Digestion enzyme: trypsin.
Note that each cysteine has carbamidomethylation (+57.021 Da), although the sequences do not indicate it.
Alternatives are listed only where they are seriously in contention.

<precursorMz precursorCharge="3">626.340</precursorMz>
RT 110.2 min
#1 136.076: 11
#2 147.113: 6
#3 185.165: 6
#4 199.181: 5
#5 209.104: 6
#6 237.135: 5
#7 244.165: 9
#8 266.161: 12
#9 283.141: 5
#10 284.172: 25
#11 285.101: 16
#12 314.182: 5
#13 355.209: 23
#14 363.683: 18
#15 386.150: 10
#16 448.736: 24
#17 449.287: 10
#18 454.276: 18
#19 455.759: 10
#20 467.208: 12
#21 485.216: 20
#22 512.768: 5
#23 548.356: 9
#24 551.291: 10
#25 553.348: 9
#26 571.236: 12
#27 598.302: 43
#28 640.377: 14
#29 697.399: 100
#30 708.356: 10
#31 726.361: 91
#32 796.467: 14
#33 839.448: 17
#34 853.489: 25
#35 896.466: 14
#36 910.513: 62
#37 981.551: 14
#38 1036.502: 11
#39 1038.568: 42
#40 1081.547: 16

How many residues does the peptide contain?
Length: 19 residues.

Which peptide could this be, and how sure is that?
{"M(ox)HTVLQIGAGGVGSVVAHK": "99%"}

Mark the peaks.
697.399 = y7 | 726.361 = b6 | 910.513 = y10 | 598.302 = b5 | 1038.568 = y12 | 284.172 = y2 | 853.489 = y9 | 448.736 = b8^2 | 355.209 = y3 | 485.216 = b4 | 363.683 = b6^2 | 454.276 = y4 | 839.448 = b7 | 1081.547 = b11 | 285.101 = b2 | 896.466 = b8 | 640.377 = y6 | 981.551 = y11 | 796.467 = y8 | 266.161 = y2-H2O | 467.208 = b4-H2O | 386.150 = b3 | 708.356 = b6-H2O | 455.759 = y10^2 | 553.348 = y5 | 209.104 = internal-AH | 147.113 = y1 | 512.768 = b10^2

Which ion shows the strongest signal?
m/z 697.399 is y7: the last 7 residues (GSVVAHK), charge 1+.